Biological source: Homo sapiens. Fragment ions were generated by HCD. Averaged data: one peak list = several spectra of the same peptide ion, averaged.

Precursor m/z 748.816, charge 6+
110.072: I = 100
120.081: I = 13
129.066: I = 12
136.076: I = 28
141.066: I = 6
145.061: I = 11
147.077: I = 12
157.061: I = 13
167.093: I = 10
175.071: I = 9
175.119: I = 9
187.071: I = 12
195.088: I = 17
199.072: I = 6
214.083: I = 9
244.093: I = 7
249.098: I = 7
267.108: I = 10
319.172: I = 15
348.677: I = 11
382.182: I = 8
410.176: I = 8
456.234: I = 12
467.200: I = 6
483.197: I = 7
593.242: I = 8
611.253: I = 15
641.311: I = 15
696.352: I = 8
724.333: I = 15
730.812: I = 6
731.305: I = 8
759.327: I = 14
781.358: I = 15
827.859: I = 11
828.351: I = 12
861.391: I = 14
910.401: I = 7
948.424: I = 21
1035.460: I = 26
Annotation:
110.07  Imm-H
120.08  Imm-F
136.08  Imm-Y
145.06  b(2)
147.08  SS-CO internal
157.06  SS-H2O internal
167.09  HG-CO internal
175.07  SS internal
175.12  y(1)
187.07  GE internal
195.09  HG internal
249.10  HE-H2O internal
267.11  HE internal
319.17  y(3)
382.18  a(4)
410.18  b(4)
456.23  y(4)
467.20  b(5)
593.24  b(7)-H2O
611.25  b(7)
641.31  y(6)
724.33  b(8)
730.81  y(15)++
731.31  y(15)++ M+1
759.33  y(16)++
781.36  b(9)
827.86  y(17)++
828.35  y(17)++ M+1
861.39  y(8)
910.40  b(10)
948.42  y(9)
1035.46  y(10)
Plausible peptides:
1) SGQHGSGLGESSGFGHHESSSGQSSSYSQHGSGSGHSSGYGQHGSR (prob. 0.90)
Chemical formula: C179H259N65O73; Explained intensity: 88%; Bonds covered: 17 of 45; Protein: Hornerin (HRNR, Q86YZ3); Stretches of unproven order: S1-G2, Q3-H4, S6-G7, S11-Q29, S32-H36, G39-Y40, G41-Q42, G44-S45